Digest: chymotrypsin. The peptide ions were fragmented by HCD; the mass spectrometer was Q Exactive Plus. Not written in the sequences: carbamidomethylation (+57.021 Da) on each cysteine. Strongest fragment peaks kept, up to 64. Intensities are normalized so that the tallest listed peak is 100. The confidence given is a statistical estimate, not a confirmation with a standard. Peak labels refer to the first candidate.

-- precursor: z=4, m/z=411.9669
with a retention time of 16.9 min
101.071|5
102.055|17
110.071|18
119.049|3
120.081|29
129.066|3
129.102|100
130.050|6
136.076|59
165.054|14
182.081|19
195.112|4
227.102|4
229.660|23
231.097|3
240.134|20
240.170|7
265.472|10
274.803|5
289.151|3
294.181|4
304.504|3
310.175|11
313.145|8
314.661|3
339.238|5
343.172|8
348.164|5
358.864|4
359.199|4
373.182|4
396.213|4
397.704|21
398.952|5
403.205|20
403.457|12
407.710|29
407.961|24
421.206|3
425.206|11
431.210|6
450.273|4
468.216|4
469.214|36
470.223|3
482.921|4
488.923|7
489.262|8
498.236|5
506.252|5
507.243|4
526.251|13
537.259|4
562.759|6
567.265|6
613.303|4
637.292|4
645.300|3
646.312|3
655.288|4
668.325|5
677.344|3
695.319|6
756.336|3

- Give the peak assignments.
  {"182.081": "y1 +Y", "310.175": "y2 +K", "526.251": "y4 +SE", "655.288": "y5 +E", "756.336": "y6 +T", "507.243": "y8++ +EK", "645.300": "y10++ +FE", "506.252": "y12+++ +KV", "129.102": "b2++ +KK", "421.206": "y3-H2O", "637.292": "y5-H2O", "498.236": "y8-H2O++", "562.759": "y9-H2O++", "240.170": "b2-NH3", "339.238": "b3-NH3", "407.710": "precursor-NH3++++", "231.097": "internal TE", "102.055": "imm E", "120.081": "imm F", "136.076": "imm Y", "407.961": "precursor-NH3++++ iso1"}

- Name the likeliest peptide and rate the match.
  KKVFEEKTESEKY
Probability: 99%

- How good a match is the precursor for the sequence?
  The calculated m/z comes out at 411.9674, for an error of -1.3 ppm.